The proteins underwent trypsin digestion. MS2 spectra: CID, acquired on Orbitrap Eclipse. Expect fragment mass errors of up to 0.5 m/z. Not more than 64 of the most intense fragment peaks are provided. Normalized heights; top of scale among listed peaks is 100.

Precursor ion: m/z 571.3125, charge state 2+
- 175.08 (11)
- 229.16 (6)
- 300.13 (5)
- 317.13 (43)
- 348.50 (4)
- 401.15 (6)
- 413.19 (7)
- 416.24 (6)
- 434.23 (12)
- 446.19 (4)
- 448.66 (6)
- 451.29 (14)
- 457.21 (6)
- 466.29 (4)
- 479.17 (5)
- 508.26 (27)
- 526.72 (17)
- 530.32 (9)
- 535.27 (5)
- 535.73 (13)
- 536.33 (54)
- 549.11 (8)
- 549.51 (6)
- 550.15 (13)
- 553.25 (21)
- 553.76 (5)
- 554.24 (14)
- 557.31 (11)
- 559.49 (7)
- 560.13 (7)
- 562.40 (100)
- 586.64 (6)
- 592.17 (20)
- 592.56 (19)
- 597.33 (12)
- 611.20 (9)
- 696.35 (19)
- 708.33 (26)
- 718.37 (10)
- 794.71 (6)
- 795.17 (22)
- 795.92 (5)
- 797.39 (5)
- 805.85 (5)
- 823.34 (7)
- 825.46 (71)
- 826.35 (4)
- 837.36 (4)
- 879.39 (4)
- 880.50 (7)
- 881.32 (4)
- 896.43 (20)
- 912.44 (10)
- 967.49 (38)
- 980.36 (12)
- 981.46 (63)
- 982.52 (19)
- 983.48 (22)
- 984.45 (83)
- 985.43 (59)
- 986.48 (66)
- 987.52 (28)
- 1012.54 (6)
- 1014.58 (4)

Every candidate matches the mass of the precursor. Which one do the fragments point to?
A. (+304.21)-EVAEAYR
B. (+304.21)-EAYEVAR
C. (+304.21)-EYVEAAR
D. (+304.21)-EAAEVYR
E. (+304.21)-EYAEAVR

Option C, (+304.21)-EYVEAAR.

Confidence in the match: 0.99
Ions assigned: 562.40 prec-H2O++, 825.46 b4, 317.13 y3, 967.49 b6, 708.33 y6, 896.43 b5, 696.35 b3, 597.33 b2, 434.23 b1, 175.08 y1, 229.16 y2-NH3, 797.39 a4, 300.13 y3-NH3, 826.35 b4 isotope, 446.19 y4